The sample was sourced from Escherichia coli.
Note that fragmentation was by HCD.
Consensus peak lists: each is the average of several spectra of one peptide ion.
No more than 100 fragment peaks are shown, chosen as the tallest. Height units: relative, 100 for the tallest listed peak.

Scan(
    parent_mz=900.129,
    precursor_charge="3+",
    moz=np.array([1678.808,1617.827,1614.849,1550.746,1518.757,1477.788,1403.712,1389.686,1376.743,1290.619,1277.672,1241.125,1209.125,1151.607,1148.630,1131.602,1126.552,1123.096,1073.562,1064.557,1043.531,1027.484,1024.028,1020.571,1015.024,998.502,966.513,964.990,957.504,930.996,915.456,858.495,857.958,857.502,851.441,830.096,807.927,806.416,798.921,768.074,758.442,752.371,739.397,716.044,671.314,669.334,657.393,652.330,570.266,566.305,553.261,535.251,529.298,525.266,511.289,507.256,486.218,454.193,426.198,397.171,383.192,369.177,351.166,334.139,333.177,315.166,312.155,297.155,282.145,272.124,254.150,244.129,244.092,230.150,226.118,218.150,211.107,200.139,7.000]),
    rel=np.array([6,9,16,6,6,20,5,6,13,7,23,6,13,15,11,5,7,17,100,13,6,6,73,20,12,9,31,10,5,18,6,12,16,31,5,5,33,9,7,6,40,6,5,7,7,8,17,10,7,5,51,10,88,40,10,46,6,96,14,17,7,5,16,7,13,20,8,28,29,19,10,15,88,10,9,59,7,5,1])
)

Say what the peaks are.
y2 218.150 | y3 333.177 | y5 529.298 | y6 657.393 | y7 758.442 | y8 857.502 | y9 1020.571 | y10 1148.630 | y11 1277.672 | y12 1376.743 | y13 1477.788 | y13++ 739.397 | y14 1614.849 | y14++ 807.927 | y16++ 930.996 | y17++ 966.513 | y18++ 1024.028 | y19++ 1073.562 | y20++ 1123.096 | y21++ 1151.607 | y22++ 1209.125 | y22+++ 806.416 | y23+++ 830.096 | b2 211.107 | b3 282.145 | b4 397.171 | b5 454.193 | b6 553.261 | b7 652.330 | b15 1550.746 | b16 1678.808 | b23++ 1241.125 | y2-H2O 200.139 | y3-H2O 315.166 | y5-H2O 511.289 | y10-NH3 1131.602 | y10-NH3++ 566.305 | y14-H2O++ 798.921 | y17-H2O++ 957.504 | y18-H2O++ 1015.024 | y19-H2O++ 1064.557 | b6-H2O 535.251 | a3 254.150 | a4 369.177 | a5 426.198 | a6 525.266 | int(TK) 230.150 | int(AN[Deamidated]G) 244.092 | int(N[Deamidated]GV) 272.124 | int(PVD) 312.155 | int(DAF) 334.139 | int(PVDA) 383.192 | y8 M+1 858.495

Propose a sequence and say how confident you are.
Q[Gln->pyro-Glu]VAN[Deamidated]GVVDAFVHTVEQYVTKPVDAK (confidence 0.99)